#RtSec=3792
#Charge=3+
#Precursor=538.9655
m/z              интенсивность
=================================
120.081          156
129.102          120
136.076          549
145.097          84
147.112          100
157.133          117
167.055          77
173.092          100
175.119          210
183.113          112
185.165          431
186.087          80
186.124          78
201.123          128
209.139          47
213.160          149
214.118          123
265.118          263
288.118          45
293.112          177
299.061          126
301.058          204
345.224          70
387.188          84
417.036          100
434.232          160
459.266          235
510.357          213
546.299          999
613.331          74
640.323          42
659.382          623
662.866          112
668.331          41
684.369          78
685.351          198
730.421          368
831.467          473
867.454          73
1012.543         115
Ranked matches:
  VIGQSEAVTAISNAVR [almost certain]
Intensity explained: 60%
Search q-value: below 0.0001
Organism: Paracoccus denitrificans
Observed mass: 1613.875 Da
Order not shown by the fragments: V1-I2, G3-A7, A14-V15
Annotated peaks: 145.097: internal TA-CO, 173.092: internal TA, 175.119: y1, 183.113: internal VT-H2O, 185.165: a2, 186.087: internal GQ, 201.123: internal VT, 213.160: b2, 288.118: internal SEA, 345.224: y3, 387.188: internal SEAV, 459.266: y4, 546.299: y5, 659.382: y6, 668.331: b7-NH3, 685.351: b7, 730.421: y7, 831.467: y8, 867.454: b9-H2O

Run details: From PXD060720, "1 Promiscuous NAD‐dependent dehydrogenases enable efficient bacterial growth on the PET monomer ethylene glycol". Sample species: Paracoccus denitrificans SD1. Conditions of this sample: material: cells. Proteins were digested with trypsin. Run on Orbitrap Exploris 480, fragmented with HCD.